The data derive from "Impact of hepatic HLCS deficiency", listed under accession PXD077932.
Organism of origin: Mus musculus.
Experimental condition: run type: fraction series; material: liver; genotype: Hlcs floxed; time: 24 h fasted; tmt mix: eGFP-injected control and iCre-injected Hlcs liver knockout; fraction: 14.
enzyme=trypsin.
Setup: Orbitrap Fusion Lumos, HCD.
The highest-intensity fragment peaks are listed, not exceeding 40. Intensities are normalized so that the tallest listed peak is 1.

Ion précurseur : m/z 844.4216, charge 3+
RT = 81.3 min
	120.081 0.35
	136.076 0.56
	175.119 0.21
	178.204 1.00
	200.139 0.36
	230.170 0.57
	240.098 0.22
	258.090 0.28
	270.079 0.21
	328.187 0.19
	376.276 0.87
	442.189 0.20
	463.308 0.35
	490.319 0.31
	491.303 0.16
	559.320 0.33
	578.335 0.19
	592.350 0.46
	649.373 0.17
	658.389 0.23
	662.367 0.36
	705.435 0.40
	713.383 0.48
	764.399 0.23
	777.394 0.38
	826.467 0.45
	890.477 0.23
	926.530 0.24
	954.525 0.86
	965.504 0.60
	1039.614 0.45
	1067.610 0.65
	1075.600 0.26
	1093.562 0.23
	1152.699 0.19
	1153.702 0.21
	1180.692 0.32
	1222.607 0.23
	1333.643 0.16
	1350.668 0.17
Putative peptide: NIFESFVDYVAVEQLDGDNK(tmt) (confidence 0.90)
Chemical formula: C111[13C]4H172N25[15N]O38
Monoisotopic mass: 2530.2430 Da
Error: -0.0 ppm
Intensity explained: 28%
Source protein: Ubiquitin carboxyl-terminal hydrolase 7 (Usp7, Q6A4J8)
Protein positions: 360-379
Measured neutral mass: 2530.243 Da
Stretches of unproven order: N1-Q14, G17-D18
Fragment annotation: 376.276 y_1, 230.170 intact tag, 136.076 Y immonium, 777.394 y_5, 662.367 y_4, 200.139 a_2, 120.081 F immonium, 490.319 y_2, 890.477 y_6